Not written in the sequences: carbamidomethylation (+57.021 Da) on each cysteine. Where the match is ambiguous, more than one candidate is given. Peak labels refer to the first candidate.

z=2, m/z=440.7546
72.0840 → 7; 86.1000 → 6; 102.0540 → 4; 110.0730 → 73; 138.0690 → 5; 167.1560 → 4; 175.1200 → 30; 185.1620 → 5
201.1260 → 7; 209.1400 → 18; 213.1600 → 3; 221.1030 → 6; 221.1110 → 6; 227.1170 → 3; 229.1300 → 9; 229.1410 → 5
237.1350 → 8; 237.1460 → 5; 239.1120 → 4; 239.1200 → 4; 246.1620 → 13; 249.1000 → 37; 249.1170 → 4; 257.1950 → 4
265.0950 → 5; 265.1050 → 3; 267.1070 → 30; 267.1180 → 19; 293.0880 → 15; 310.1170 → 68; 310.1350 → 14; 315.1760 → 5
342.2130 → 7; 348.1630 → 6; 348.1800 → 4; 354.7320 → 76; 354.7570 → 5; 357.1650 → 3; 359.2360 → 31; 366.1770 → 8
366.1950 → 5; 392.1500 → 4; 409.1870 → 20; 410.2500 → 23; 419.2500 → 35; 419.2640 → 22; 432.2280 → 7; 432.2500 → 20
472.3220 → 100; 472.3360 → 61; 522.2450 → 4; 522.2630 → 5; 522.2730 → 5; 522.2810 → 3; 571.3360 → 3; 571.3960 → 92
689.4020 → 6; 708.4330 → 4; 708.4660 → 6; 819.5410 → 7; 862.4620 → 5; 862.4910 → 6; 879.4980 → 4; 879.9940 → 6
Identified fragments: 102.0540 E immonium | 110.0730 H immonium | 175.1200 y1 | 209.1400 int. HV-CO | 213.1600 int. VL | 229.1300 y2-NH3 | 237.1350 int. HV | 246.1620 y2 | 310.1170 b2 | 342.2130 y3-NH3 | 354.7320 y6 2+ | 359.2360 y3 | 409.1870 b3 | 432.2500 precursor-NH3 2+ | 472.3220 y4 | 522.2630 b4 | 571.3960 y5 | 708.4660 y6
Candidate: [+43.0058]-EHVLLAR - 0.90
Modifications: carbamylation on the N-terminus; Molecular formula: C38H65N13O11; Calculated mass: 879.4927 Da; Matched intensity: 57%; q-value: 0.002; Source protein: Elongation factor Tu (tuf, A0ABN8UYK9); Position in protein: 120-126; Order not shown by the fragments: none

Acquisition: The sample material stems from Streptomyces globisporus. Streptomyces isolates from the rhizosphere of wild medicinal plants are screened for novel bioactive compounds, with shotgun proteomics used to support discovery and characterization. Isolates were grown in ISP-4 broth for three days and their intracellular proteins were profiled. The protein sample was treated with trypsin for digestion. Instrument for these spectra: TripleTOF 5600.